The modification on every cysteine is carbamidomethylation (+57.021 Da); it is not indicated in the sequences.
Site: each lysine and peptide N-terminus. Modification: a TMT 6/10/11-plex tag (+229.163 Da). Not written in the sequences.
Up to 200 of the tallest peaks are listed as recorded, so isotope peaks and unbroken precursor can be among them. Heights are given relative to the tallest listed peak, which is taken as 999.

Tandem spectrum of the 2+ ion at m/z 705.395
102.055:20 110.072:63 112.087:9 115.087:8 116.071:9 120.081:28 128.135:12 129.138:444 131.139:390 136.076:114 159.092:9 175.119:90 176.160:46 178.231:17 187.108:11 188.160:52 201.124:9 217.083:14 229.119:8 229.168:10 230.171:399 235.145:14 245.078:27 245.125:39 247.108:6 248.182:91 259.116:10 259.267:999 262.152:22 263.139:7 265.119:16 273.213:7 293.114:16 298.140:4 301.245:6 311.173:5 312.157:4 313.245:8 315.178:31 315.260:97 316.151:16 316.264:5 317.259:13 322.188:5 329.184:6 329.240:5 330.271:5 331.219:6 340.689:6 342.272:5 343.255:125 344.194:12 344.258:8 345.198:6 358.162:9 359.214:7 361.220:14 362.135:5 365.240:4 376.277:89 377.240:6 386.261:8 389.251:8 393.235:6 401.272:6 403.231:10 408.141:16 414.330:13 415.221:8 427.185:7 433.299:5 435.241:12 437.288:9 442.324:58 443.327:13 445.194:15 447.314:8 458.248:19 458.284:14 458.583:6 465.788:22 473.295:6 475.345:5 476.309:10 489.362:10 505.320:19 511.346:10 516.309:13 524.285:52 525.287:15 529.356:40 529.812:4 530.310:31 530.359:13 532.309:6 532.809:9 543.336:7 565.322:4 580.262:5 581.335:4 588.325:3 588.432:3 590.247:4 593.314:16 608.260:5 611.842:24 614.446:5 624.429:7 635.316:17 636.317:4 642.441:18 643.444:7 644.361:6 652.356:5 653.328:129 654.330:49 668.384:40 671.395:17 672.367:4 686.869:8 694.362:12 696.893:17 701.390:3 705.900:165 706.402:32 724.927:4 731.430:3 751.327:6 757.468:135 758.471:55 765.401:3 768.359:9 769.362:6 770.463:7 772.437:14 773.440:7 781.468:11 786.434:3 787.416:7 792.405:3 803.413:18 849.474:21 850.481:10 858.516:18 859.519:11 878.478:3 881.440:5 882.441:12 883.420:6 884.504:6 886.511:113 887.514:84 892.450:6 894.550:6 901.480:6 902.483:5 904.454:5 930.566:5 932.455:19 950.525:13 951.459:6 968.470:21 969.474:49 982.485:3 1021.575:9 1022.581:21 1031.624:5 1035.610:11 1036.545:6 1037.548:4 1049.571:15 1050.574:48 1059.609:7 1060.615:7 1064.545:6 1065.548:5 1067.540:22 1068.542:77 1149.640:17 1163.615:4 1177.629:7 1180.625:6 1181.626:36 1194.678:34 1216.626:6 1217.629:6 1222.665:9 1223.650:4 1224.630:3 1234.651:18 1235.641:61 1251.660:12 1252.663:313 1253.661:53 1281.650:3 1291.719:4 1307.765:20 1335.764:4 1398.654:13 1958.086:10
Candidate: LVSLDEYVSR - 99%
Explained intensity: 45% | Cleavages seen: 9 of 9 | Species: Bacillus subtilis | Residues the ladder does not order: none
Peak annotations:
129.138 reporter
230.171 cleaved tag
131.139 reporter
757.468 b5
653.328 y5
343.255 b1
136.076 imm Y
886.511 b6
315.260 a1
175.119 y1
887.514 b6 M+1
442.324 b2
758.471 b5 M+1
524.285 y4
654.330 y5 M+1
529.356 b3
245.125 y2-NH3
1067.540 y9
262.152 y2
968.470 y8
102.055 imm E
642.441 b4
858.516 a6
635.316 y5-H2O
316.151 internal SLD
408.141 internal DEY
445.194 internal SLDE
525.287 y4 M+1
1049.571 b7
361.220 y3
530.359 b3 M+1
414.330 a2
443.327 b2 M+1
344.194 y3-NH3
128.135 reporter
859.519 a6 M+1
511.346 b3-H2O
112.087 imm R-NH3
358.162 internal LDE
768.359 y6
1021.575 a7
344.258 b1 M+1
415.221 internal VSLD
624.429 b4-H2O
643.444 b4 M+1
345.198 y3-NH3 M+1
751.327 y6-NH3
769.362 y6 M+1
316.264 a1 M+1
881.440 y7
614.446 a4
636.317 y5-H2O M+1
298.140 internal SLD-H2O
Probable second peptide in the scan: LDKDEYLIYEK (3+), giving y1 376.277, b2 458.284, y2 505.320, y3 668.384, y4 781.468, y5 894.550, b4 930.566, b5 1059.609, b7 1335.764

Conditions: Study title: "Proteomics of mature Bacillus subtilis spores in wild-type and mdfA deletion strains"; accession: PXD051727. Origin (species): Bacillus subtilis PY79. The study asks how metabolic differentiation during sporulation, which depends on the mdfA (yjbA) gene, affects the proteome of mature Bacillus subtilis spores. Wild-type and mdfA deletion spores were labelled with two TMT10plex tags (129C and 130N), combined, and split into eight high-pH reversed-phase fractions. The sample: strain: PY79; material: mature spores; extract: high pH reversed-phase peptide fraction; fraction: 4. The proteins had been digested by trypsin. Instrument used: Orbitrap Fusion.